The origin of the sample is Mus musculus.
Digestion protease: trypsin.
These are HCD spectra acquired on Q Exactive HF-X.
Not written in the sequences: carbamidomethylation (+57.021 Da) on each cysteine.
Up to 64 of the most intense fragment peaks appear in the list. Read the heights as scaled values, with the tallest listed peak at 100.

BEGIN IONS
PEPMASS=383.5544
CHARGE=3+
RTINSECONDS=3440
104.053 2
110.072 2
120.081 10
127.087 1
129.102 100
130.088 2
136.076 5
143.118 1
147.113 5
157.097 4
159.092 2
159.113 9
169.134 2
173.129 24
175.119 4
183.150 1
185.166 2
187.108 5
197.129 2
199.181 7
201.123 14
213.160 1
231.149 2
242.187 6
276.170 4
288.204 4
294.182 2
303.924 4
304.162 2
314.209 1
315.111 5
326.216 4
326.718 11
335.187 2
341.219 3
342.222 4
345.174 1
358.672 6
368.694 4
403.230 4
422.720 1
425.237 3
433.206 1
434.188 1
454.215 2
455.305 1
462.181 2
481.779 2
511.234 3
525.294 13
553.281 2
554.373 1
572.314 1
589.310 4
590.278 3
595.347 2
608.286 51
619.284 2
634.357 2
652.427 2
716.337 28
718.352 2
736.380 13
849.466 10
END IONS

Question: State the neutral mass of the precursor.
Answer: Result 1147.641 Da; calc: (m/z − 1.00728) × 3.

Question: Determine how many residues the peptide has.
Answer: Its length is 10 residues.

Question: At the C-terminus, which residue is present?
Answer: Lysine, symbol K.

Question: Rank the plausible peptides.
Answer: VSIIKPGCFK (confidence 99%)

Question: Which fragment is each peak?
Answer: y1-H2O (129.102), y5 (608.286), y6 (736.380), y9²⁺ (525.294), imm F (120.081), y7 (849.466), a2 (159.113), b2 (187.108), y1 (147.113), int PGC (315.111), y6²⁺ (368.694), y2-H2O (276.170), y4 (511.234), y7²⁺ (425.237), y1-NH3 (130.088), int PGCF (462.181), y8²⁺ (481.779), y3 (454.215), y2 (294.182), int SII (314.209)